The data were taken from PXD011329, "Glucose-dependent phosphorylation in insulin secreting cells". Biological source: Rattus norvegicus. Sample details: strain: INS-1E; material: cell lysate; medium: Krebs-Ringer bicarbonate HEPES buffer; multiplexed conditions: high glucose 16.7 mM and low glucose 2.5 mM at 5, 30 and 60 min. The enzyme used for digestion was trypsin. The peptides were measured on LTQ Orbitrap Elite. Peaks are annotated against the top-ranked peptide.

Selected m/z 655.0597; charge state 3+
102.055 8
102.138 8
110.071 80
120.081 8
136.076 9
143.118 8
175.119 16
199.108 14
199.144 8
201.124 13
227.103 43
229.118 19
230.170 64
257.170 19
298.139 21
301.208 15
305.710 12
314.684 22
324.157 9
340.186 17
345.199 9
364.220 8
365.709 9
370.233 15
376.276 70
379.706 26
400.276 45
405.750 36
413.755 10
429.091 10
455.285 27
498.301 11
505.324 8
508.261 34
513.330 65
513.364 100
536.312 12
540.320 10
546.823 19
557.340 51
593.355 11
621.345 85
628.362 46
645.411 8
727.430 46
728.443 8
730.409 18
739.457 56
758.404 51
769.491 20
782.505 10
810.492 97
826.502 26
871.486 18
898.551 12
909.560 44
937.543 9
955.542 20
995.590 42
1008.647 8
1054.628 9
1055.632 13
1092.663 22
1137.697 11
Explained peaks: b(3) (513.364); b(6) (810.492); imm H (110.071); y(1) (376.276); y(2) (513.330); whole tag (230.170); b(5) (739.457); y(4) (727.430); y(3) (628.362); b(2) (400.276); b(7) (909.560); int. PE (227.103); y(5) (826.502); y(3) 2+ (314.684); int. PEA (298.139); y(6) (955.542); int. VE (229.118); y(2) 2+ (257.170); int. IPE (340.186); b(1) (301.208); int. PE-CO (199.108); int. VE-CO (201.124); y(5) 2+ (413.755); imm E (102.055); int. VV (199.144); y(4) 2+ (364.220)
Best candidate: [TMT6plex]-AVIPEAVVEVVDHK[TMT6plex] 99%
Intensity explained: 58%; Bonds covered: 12 of 13; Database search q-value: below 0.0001; From protein: Protein arginine N-methyltransferase 3 (Prmt3, O70467); Residues: 394-407; Taxon: Rattus norvegicus; Measured neutral mass: 1962.157 Da